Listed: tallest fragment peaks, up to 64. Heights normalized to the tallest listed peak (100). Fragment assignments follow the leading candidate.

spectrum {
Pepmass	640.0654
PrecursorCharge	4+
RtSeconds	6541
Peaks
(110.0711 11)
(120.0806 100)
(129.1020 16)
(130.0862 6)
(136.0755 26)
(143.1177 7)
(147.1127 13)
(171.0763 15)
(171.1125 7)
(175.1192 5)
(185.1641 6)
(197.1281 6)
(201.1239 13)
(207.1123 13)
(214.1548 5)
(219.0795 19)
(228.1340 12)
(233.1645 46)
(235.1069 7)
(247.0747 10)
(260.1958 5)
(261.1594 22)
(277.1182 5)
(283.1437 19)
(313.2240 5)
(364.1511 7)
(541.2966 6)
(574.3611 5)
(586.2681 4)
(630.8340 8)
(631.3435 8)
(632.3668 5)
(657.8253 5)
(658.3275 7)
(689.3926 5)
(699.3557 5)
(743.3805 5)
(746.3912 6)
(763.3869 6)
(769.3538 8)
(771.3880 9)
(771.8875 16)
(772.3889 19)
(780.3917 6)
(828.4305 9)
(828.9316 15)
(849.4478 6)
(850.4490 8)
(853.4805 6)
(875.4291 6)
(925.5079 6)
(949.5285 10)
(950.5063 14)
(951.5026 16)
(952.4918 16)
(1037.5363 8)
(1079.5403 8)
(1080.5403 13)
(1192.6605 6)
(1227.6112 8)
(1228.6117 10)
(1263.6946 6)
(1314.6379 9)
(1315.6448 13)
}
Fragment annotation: 147.1127 (y1 +K), 260.1958 (y2 +I), 780.3917 (y7), 1263.6946 (y12), 247.0747 (b2 +DM), 129.1020 (y1-H2O), 130.0862 (y1-NH3), 219.0795 (a2), 364.1511 (internal SFE), 699.3557 (internal PDHHVL), 110.0711 (immonium H), 120.0806 (immonium F)
ID: DMVSFEVPDHHVLVTASNDGFIK 90%
Theoretical neutral mass: 2556.2319 Da; Mass error: +0.2 ppm; Backbone bonds with an ion: 5 of 22; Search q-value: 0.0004; Protein match: p21-activated protein kinase-interacting protein 1 (Pak1ip1, Q9DCE5); Position in protein: 250-272; Organism: Mus musculus; Observed mass: 2556.232 Da

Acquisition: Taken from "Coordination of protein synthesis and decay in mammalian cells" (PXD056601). The specimen is from Mus musculus. Protein digestion was performed with trypsin. The peptide ions were fragmented by HCD; the mass spectrometer was Orbitrap Exploris 480.